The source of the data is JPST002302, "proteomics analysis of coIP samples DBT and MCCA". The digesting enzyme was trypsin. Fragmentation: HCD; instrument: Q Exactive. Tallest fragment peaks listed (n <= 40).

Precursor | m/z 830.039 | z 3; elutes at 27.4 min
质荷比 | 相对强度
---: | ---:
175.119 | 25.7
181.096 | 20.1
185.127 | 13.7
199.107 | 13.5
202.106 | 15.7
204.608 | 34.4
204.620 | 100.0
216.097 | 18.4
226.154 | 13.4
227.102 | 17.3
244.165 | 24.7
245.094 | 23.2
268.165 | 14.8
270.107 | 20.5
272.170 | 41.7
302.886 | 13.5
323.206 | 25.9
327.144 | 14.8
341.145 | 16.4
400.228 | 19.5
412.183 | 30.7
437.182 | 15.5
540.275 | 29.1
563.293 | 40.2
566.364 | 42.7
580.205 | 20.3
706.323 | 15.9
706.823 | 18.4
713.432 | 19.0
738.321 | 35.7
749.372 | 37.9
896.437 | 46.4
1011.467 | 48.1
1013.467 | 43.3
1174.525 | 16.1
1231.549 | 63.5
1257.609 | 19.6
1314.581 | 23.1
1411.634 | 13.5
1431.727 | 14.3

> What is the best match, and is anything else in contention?
- GTWEKPGDAAPM(+15.99)GYDFWYQPR (secure)

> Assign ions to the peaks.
[(175.12, "y1"), (226.15, "int KP"), (245.09, "int PM(+15.99)"), (270.11, "int PGD"), (272.17, "y2"), (327.14, "b3-H2O"), (341.15, "int PGDA"), (400.23, "y3"), (412.18, "int PGDAA"), (563.29, "y4"), (580.21, "int PM(+15.99)GYD"), (706.32, "y11-CH4SO++"), (706.82, "y11-CH4SO++ isotope"), (738.32, "y11++"), (749.37, "y5"), (896.44, "y6"), (1011.47, "y7"), (1013.47, "b10"), (1174.53, "y8"), (1231.55, "y9"), (1314.58, "b13"), (1411.63, "y11-CH4SO")]